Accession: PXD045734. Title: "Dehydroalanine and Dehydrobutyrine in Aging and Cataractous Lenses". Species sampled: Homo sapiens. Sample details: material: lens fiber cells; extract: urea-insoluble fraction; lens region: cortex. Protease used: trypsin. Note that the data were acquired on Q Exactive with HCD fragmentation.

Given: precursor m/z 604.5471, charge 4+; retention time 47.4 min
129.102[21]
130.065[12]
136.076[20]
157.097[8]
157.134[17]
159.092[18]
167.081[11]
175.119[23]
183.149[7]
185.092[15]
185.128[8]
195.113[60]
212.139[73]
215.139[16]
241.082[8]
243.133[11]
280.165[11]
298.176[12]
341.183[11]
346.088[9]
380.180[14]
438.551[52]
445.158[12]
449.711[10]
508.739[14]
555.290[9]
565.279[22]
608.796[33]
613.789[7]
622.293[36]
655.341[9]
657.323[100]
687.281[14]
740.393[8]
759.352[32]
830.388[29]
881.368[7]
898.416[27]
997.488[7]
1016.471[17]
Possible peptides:
1. KME[Carbamidomethyl]IVDDDVPSLWAHGFQDR 0.05
2. KMEIVDD[Carbamidomethyl]DVPSLWAHGFQDR 0.05
3. KMEIVDDD[Carbamidomethyl]VPSLWAHGFQDR 0.05
4. KM[Carbamidomethyl]EIVDDDVPSLWAHGFQDR 0.05
Measured neutral mass: 2414.159 Da
Fragment matches for the first candidate: y1 175.119 | y5 622.293 | y6 759.352 | y6^2 380.180 | y7 830.388 | y8 1016.471 | y8^2 508.739 | y10^2 608.796 | y11^2 657.323 | y11^3 438.551 | internal-PS-CO 157.097 | internal-PS-H2O 167.081 | internal-PS 185.092 | internal-PSL-H2O 280.165 | internal-PSL 298.176 | internal-DDD 346.088 | internal-VDDD 445.158 | internal-PSLWA 555.290 | W immonium 159.092